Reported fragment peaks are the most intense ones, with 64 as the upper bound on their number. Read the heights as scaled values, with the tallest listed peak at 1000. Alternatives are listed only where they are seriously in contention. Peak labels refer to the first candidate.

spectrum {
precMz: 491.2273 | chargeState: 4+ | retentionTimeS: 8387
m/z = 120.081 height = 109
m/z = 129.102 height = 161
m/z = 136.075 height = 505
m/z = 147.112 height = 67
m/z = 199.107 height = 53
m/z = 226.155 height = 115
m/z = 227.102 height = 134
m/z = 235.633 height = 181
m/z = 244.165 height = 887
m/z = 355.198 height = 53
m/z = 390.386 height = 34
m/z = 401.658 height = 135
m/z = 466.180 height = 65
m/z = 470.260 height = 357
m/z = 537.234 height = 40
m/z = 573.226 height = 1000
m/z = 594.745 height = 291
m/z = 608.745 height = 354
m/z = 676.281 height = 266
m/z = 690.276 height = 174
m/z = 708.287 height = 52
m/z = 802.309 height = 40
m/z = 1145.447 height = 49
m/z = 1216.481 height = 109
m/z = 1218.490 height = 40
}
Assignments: 147.11 y1 +K | 244.17 y2 +P | 470.26 y4 +PE | 235.63 y4++ | 802.31 b6 | 1145.45 b9 +EVD | 1216.48 b10 +A | 129.10 y1-H2O | 226.16 y2-H2O | 355.20 y3-H2O | 199.11 PE-CO internal | 227.10 PE internal | 136.08 Imm-Y
Candidates:
#1 IYQLMDEVDAYIPEPK plus a calcium ion in place of two protons (+37.947 Da), site not determined | uncertain
Precursor neutral mass: 1960.880 Da

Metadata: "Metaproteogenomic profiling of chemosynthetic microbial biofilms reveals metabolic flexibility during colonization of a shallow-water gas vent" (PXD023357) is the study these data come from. Metaproteogenomic study of filamentous chemosynthetic microbial biofilms at a shallow-water CO2/H2S gas vent, comparing a young biofilm (grown 4 days on glass slides) with an established filament community on rocks. One sample of each stage was analysed by label-free metaproteomics, with metagenomes used for protein identification. Conditions of this sample: organism: microbial mat metagenome (Epsilon- and Gammaproteobacteria); material: filamentous microbial biofilm; setting: shallow-water marine gas vent, about 3 m depth; extract: total protein, Laemmli buffer and urea, in-gel trypsin digest; method: label-free nanoLC-MS/MS, C18, Q Exactive HF, data-dependent acquisition. Protease: trypsin.